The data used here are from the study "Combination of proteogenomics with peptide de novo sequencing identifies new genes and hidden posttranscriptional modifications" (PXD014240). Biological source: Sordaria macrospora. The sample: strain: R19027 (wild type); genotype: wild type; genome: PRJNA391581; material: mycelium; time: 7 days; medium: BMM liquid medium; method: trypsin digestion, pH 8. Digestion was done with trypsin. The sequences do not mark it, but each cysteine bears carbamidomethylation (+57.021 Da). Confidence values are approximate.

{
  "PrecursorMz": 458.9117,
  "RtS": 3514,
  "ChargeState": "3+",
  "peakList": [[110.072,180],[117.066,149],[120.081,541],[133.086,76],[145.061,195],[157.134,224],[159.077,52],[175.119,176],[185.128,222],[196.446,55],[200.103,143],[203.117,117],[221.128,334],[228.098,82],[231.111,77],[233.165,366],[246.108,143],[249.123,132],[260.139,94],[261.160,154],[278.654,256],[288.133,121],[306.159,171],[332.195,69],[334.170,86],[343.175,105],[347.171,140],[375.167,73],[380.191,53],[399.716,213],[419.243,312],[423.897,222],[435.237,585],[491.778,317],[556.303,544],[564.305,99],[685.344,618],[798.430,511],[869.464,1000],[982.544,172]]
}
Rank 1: SGTFIALEHLMR
Posterior probability: 0.99
Theoretical neutral mass: 1373.7126 Da
Share of listed intensity explained: 88%
Bond coverage: 10 of 11
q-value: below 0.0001
Protein: Uncharacterized protein (SMACR_03698, A0A8S8ZW56)
Protein positions: 445-456
Taxon: Sordaria macrospora
Measured neutral mass: 1373.713 Da
Identified fragments: 110.072: immonium H; 117.066: a(2); 120.081: immonium F; 145.061: b(2); 157.134: internal IA-CO; 159.077: internal GT; 175.119: y(1); 185.128: internal IA; 221.128: internal TF-CO; 228.098: b(3)-H2O; 231.111: internal TF-H2O; 233.165: internal FI-CO; 246.108: b(3); 249.123: internal TF; 261.160: internal FI; 278.654: y(4)++; 306.159: y(2); 332.195: internal FIA; 334.170: y(5)-H2O++; 343.175: y(5)++; 375.167: b(4)-H2O; 380.191: internal LEH; 399.716: y(6)++; 419.243: y(3); 435.237: y(7)++; 491.778: y(8)++; 556.303: y(4); 685.344: y(5); 798.430: y(6); 869.464: y(7); 982.544: y(8)